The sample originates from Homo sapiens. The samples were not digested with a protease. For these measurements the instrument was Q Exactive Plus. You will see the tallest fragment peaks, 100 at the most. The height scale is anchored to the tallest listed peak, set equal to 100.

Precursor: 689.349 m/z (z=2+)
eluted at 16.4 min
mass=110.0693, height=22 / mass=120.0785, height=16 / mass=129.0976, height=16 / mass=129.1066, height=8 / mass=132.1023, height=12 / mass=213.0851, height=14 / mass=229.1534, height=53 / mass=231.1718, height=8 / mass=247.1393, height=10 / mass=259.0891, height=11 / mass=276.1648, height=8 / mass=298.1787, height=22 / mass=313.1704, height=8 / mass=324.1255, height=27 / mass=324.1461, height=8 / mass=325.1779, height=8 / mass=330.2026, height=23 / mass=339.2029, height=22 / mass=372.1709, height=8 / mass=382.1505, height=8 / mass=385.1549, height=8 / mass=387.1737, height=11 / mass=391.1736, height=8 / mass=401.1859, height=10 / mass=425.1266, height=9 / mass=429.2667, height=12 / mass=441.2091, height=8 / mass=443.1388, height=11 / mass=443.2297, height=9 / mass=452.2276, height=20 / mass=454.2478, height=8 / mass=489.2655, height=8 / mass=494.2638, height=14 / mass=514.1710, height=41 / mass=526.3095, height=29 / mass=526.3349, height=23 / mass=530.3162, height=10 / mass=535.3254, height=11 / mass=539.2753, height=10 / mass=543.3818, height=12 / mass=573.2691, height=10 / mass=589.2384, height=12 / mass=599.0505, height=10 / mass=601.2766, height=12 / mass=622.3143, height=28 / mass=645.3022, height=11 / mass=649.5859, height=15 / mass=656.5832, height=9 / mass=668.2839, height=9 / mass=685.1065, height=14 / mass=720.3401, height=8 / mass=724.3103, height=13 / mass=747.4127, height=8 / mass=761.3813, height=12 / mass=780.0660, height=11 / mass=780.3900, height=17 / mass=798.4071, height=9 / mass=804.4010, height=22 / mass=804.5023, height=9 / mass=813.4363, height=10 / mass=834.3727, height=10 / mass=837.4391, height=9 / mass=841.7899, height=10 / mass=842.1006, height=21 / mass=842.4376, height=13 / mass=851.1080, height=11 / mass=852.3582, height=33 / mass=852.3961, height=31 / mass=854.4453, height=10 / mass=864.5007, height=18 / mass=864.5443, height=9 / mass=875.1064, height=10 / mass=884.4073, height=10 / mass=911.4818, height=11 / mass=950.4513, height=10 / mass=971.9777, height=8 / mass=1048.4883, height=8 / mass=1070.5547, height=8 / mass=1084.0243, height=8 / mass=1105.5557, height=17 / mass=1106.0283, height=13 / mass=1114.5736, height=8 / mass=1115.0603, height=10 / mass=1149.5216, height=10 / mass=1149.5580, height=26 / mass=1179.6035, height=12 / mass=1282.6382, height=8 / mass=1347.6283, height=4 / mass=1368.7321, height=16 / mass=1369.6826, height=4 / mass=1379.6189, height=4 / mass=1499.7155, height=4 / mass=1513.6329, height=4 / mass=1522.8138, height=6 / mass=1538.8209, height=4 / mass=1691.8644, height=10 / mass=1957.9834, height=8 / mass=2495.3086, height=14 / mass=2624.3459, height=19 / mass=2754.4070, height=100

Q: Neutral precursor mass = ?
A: 1376.683 Da, i.e. (m/z − 1.00728) × 2.

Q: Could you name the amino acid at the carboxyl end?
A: L/I = leucine or isoleucine.

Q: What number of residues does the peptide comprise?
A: 13 amino acid residues.

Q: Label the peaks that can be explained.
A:
132.1023	y1+ +L
229.1534	y2+ +P
330.2026	y3+ +T
429.2667	y4+ +V
864.5007	y8+
443.1388	b4+
514.1710	b5+ +A
724.3103	b7+ +PL
852.3582	b8+ +Q
1048.4883	b10+ +PV
1149.5580	b11+ +T
425.1266	b4-H2O+
834.3727	b8-H2O+

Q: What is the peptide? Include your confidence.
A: DDPDAPLQPVTPL 99%

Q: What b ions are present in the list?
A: b4, b5, b7, b8, b10 and b11.

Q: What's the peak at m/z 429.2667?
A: Identity of m/z 429.2667: y4+ - the last 4 residues (VTPL), charge 1+.